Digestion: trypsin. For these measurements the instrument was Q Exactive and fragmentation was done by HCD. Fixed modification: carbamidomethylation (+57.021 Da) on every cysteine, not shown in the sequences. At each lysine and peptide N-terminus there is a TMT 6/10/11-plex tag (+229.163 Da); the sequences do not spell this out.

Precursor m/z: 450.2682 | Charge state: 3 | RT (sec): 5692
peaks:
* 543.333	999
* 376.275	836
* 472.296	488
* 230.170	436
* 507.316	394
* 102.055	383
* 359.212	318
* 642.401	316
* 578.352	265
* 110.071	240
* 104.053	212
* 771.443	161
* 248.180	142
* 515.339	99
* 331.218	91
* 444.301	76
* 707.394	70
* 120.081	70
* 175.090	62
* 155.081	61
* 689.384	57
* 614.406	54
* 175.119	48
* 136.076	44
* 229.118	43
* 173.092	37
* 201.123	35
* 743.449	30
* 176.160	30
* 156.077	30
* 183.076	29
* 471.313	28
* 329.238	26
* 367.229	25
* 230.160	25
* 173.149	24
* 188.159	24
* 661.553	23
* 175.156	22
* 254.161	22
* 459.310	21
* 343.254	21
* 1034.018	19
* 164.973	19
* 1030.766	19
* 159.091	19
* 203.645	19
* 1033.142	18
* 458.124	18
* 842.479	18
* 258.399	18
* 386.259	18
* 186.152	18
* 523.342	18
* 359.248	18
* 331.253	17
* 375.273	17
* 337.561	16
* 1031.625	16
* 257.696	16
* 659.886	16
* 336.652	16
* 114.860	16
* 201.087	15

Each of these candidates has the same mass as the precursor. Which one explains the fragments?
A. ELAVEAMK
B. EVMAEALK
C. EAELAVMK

ELAVEAMK, candidate A. The matched b and y ions number 11 for A, 2 for B and 5 for C.

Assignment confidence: very high, 99%
Ion assignments:
* 102.055 = E immonium
* 104.053 = M immonium
* 173.092 = internal-EA-CO
* 183.076 = internal-EA-H2O
* 201.087 = internal-EA
* 201.123 = internal-VE-CO
* 229.118 = internal-VE
* 230.170 = intact tag
* 254.161 = y2++
* 331.218 = a1
* 359.212 = b1
* 359.248 = y1-NH3
* 376.275 = y1
* 444.301 = a2
* 472.296 = b2
* 507.316 = y2
* 515.339 = a3
* 543.333 = b3
* 578.352 = y3
* 614.406 = a4
* 642.401 = b4
* 689.384 = y4-H2O
* 707.394 = y4
* 743.449 = a5
* 771.443 = b5
* 842.479 = b6